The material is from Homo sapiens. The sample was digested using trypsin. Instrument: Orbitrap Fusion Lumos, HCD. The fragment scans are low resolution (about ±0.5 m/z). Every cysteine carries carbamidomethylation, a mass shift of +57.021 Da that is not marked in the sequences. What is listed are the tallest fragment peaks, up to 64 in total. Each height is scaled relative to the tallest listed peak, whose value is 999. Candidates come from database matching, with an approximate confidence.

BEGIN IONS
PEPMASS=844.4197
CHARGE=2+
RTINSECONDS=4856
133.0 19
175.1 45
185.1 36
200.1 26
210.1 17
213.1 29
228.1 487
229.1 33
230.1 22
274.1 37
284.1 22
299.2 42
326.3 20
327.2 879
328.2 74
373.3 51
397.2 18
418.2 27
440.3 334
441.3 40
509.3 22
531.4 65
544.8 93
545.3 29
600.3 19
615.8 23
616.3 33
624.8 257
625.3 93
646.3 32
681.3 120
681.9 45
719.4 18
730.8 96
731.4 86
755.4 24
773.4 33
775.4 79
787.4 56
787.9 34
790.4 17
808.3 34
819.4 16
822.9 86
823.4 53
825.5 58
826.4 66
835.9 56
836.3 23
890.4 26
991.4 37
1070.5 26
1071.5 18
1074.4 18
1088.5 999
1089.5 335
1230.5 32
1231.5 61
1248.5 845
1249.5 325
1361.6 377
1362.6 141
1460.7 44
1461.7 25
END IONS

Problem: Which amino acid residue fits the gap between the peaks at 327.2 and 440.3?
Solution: The distance between the peaks is 113.1, which fits the residue mass of leucine or isoleucine (L/I), 113.1.

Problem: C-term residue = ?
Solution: Arginine, R.

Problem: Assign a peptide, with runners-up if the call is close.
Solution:
* [+43.0058]-AIVICPTDEDLKDR - 0.85

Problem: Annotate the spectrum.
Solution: 175.1 is y1, 200.1 is a2, 210.1 is b2-H2O, 228.1 is b2, 299.2 is a3, 327.2 is b3, 418.2 is y3, 440.3 is b4, 441.3 is b4 iso1, 531.4 is y4, 544.8 is y9^2, 600.3 is b5, 615.8 is y10-H2O^2, 624.8 is y10^2, 646.3 is y5, 681.3 is y11^2, 730.8 is y12^2, 775.4 is y6, 787.4 is y13^2, 890.4 is y7, 991.4 is y8, 1070.5 is y9-H2O, 1088.5 is y9, 1089.5 is y9 iso1, 1230.5 is y10-H2O, 1231.5 is y10-NH3, 1248.5 is y10, 1249.5 is y10 iso1, 1361.6 is y11, 1362.6 is y11 iso1, 1460.7 is y12, 1461.7 is y12 iso1

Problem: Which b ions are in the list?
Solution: b2, b3, b4 and b5.

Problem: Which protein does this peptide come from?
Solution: Heterogeneous nuclear ribonucleoprotein U-like protein 1 (HNRNPUL1, Q9BUJ2), residues 528 to 541.

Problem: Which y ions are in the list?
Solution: y1, y3, y4, y5, y6, y7, y8, y9, y10, y11, y12 and y13.